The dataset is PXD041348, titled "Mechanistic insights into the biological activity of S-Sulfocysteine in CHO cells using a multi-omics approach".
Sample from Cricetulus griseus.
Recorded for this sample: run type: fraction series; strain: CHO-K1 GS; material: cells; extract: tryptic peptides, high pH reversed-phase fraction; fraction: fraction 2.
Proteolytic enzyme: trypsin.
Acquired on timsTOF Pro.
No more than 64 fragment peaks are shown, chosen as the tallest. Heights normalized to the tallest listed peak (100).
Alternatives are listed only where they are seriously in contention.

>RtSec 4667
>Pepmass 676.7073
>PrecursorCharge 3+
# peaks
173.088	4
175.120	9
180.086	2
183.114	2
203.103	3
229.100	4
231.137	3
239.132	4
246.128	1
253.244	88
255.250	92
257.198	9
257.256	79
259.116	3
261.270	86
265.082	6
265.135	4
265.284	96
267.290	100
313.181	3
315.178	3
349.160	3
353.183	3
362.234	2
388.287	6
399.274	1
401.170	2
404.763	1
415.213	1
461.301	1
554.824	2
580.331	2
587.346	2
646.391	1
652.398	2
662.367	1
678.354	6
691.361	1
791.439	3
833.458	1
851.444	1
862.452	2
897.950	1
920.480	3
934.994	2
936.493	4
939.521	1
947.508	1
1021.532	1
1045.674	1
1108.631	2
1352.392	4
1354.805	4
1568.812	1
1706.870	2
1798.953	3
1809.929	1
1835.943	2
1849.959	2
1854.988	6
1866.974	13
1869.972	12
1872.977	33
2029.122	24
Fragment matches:
- 175.120: y1
- 362.234: b1
- 461.301: b2
- 554.824: y7^2
- 678.354: b4
- 791.439: b5
- 920.480: b6
- 1021.532: b7
- 1108.631: y7
Leading candidate: [TMTpro]-GVGC[Carbamidomethyl]LETAEEAK[TMTpro]R 75%; else another sequence or form 25%
Precursor neutral mass: 2027.100 Da